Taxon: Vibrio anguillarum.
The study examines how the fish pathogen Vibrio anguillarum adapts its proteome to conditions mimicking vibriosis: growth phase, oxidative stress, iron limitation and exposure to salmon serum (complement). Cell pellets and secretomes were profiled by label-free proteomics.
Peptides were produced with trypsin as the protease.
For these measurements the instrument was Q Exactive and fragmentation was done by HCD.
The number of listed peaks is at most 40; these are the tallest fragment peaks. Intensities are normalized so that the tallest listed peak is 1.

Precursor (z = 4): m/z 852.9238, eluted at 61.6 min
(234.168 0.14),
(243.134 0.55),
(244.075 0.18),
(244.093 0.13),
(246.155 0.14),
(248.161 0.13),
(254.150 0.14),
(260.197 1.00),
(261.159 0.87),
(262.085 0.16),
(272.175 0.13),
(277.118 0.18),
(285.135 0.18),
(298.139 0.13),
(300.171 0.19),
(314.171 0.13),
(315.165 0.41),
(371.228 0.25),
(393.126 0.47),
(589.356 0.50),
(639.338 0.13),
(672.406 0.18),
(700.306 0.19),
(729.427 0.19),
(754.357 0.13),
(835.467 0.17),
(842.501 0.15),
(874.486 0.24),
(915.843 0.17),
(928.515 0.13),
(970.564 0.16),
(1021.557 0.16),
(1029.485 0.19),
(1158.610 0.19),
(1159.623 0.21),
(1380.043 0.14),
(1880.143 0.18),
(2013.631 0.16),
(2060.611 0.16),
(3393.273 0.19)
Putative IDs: {"IFETNHAFSIESDDGVELFVHFGIDTVELK": 0.60}
Observed mass: 3407.666 Da
Peak annotations:
mz,ion
260.197,y2+
589.356,y5+
874.486,y8+
1021.557,y9+
1158.610,y10+
261.159,b2+
371.228,y3-H2O+
1029.485,b9-H2O+
1159.623,y10+ isotope